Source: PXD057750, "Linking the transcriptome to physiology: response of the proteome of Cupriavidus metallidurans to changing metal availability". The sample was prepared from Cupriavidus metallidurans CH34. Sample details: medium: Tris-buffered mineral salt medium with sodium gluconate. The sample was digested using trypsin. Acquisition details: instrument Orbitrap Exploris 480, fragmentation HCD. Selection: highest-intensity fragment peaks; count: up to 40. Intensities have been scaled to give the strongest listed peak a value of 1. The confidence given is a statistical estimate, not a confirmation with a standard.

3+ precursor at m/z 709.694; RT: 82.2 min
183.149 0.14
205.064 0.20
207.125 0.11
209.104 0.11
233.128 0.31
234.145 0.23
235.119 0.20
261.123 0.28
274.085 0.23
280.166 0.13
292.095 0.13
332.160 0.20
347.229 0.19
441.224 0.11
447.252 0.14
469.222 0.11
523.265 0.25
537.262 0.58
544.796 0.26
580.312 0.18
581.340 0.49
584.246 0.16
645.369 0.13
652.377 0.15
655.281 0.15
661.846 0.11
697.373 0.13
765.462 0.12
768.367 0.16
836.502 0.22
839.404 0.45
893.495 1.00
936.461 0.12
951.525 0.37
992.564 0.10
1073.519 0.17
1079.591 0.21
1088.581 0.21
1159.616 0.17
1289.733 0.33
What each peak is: y7 = 697.373, y9 = 893.495, y9++ = 447.252, y10 = 992.564, y11 = 1079.591, y13 = 1289.733, y13++ = 645.369, b2 = 205.064, b3 = 292.095, b3-H2O = 274.085
Leading candidate: GM[Oxidation]SVMSTGAPISVPVGHGTLGR
Estimated confidence: 0.90
Elemental formula: C89H151N27O29S2
Calculated monoisotopic mass: 2126.0612 Da
Explained intensity: 29%
Bonds covered: 7 of 21
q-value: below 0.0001
Source protein: ATP synthase subunit beta (atpD, Q1LHL0)
Taxon: Cupriavidus metallidurans
Order taken from the database: G1-M2, V4-A9, P10-I11, P14-V15, G16-R22